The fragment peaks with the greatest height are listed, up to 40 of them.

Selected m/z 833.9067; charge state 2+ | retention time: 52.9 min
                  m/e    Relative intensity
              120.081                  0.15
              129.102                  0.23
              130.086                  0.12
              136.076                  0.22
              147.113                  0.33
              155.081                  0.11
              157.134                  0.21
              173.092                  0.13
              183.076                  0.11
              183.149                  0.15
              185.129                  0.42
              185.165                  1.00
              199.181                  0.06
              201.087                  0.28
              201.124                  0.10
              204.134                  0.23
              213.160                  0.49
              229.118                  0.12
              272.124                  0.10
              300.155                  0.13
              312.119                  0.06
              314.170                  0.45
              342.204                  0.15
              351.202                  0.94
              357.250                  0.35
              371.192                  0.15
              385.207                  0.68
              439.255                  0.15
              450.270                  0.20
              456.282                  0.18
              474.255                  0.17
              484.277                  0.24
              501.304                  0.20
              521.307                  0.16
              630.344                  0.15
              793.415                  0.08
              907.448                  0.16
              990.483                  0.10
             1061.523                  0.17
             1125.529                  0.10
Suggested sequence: IVEAEAM[Oxidation]NYEGSPIK
Conf.: 99%
Modifications: oxidation on M7
Chemical formula: C72H115N17O26S
Monoisotopic mass: 1665.7920 Da
Precursor error: +4.1 ppm
Source protein: Nucleophosmin (NPM1, P06748)
Precursor neutral mass: 1665.799 Da
Stretches of unproven order: I1-V2, A4-E5, A6-M7, G11-S12, P13-I14
Assigned peaks: y1 at 147.113, y3 at 357.250, y5 at 501.304, y6 at 630.344, y7 at 793.415, y8 at 907.448, y10 at 1125.529, b2 at 213.160, b3 at 342.204, y1-H2O at 129.102, y1-NH3 at 130.086, y5-NH3 at 484.277, y9-CH4SO at 990.483, y10-CH4SO at 1061.523, a2 at 185.165, internal AEA at 272.124, internal VEA at 300.155, immonium Y at 136.076

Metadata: The sample comes from Homo sapiens. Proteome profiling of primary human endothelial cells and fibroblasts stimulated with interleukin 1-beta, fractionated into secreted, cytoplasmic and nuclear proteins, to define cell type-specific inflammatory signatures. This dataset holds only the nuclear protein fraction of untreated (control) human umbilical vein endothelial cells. The sample: strain: primary human umbilical vein endothelial cells (HUVEC); material: cells; extract: nuclear protein fraction; treatment: untreated control; method: Q Exactive, data-dependent label-free. Spectra were acquired by HCD fragmentation.